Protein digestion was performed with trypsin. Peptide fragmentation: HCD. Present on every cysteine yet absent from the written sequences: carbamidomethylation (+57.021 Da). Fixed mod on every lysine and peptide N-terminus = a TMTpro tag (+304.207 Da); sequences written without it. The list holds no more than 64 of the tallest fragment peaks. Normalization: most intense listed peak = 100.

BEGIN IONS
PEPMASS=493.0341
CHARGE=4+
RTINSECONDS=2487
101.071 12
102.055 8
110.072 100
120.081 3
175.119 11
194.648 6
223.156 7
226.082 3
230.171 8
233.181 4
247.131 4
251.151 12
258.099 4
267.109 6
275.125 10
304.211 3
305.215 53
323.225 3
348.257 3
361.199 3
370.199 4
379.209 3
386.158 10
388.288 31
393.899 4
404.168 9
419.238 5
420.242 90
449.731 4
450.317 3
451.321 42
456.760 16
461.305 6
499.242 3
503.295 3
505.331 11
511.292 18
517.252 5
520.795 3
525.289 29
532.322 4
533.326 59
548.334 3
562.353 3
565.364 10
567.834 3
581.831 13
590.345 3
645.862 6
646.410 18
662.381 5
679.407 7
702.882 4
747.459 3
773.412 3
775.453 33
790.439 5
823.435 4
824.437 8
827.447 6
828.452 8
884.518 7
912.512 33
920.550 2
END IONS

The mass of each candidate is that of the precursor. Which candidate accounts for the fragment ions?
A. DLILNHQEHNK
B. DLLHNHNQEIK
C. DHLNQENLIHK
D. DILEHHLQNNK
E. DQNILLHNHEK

(D)
Matching the b and y ions to the spectrum gives 7 for A, 5 for B, 3 for C, 14 for D and 3 for E.

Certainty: very high, 99%
Interpreted peaks:
101.071 → Imm-Q
102.055 → Imm-E
110.072 → Imm-H
223.156 → int. HL-CO
247.131 → int. HH-CO
251.151 → int. HL
267.109 → int. EH
275.125 → int. HH
305.215 → whole tag
379.209 → int. HLQ
386.158 → int. EHH-H2O
404.168 → int. EHH
420.242 → b1
451.321 → y1
456.760 → b5++
505.331 → a2
517.252 → int. LEHH
520.795 → y6-NH3++
525.289 → b6++
533.326 → b2
548.334 → y2-NH3
565.364 → y2
581.831 → b7++
645.862 → b8++
646.410 → b3
662.381 → y3-NH3
679.407 → y3
702.882 → b9++
747.459 → a4
775.453 → b4
790.439 → y4-NH3
884.518 → a5
912.512 → b5
920.550 → y5